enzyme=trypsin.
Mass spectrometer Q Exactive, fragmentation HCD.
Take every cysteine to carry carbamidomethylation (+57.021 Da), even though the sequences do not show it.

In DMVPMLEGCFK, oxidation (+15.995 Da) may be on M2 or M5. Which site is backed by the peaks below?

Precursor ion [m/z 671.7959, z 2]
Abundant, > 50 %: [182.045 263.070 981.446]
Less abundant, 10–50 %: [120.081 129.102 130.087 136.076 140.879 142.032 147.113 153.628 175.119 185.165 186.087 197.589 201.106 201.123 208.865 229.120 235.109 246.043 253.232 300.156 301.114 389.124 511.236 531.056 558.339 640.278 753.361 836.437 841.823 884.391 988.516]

Result: site M2, DM[Oxidation]VPMLEGCFK. Agreement with b_2 at 263.070, y_7 at 884.391 and y_8 at 981.446 is found for M2 but not for M5.

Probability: 99%
Peak identities: imm. F at 120.081; y_1-H2O at 129.102; y_1-NH3 at 130.087; y_1 at 147.113; b_2 at 263.070; LEG internal at 300.156; y_4 at 511.236; y_5 at 640.278; y_6 at 753.361; y_7 at 884.391; y_8 at 981.446